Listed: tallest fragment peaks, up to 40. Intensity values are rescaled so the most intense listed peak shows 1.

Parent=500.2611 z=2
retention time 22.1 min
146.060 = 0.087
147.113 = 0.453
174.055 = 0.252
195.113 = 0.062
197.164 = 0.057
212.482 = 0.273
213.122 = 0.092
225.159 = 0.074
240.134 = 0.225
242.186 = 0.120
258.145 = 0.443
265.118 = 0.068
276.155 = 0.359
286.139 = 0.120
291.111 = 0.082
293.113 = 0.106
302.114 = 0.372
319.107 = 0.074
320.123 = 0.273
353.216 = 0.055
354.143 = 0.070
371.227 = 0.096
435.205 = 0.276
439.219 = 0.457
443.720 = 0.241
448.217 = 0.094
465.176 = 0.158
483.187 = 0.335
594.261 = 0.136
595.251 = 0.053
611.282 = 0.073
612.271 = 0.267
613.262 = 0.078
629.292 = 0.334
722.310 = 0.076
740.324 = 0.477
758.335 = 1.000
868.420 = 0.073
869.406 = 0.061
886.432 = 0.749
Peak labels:
ion	m/z
y1 +K	147.113
y2 +E	276.155
y3 +Y	439.219
y4 +W(kyn)	629.292
y5 +E	758.335
y6 +K	886.432
y6 2+	443.720
b2 +IK	242.186
b3 +E	371.227
y2-H2O	258.145
y4-H2O	611.282
y4-NH3	612.271
y5-H2O	740.324
y6-H2O	868.420
y6-NH3	869.406
y6-NH3 2+	435.205
b2-NH3	225.159
b3-H2O	353.216
YE-CO internal	265.118
YE internal	293.113
EW(kyn)-H2O internal	302.114
EW(kyn) internal	320.123
W(kyn)Y internal	354.143
KEW(kyn) internal	448.217
EW(kyn)Y-H2O internal	465.176
EW(kyn)Y internal	483.187
Sequences that fit:
1. IKEW(kyn)YEK (0.90)
Molecular formula: C47H70N10O14
Matched intensity: 81%
Backbone bonds with an ion: 6 of 6
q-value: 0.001
Measured neutral mass: 998.508 Da

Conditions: Sample organism: Homo sapiens. Conditions of this sample: strain: A549; material: cells; extract: streptavidin pull-down of biotinylated proteins. The proteins had been digested by trypsin. Acquired on Q Exactive HF with HCD.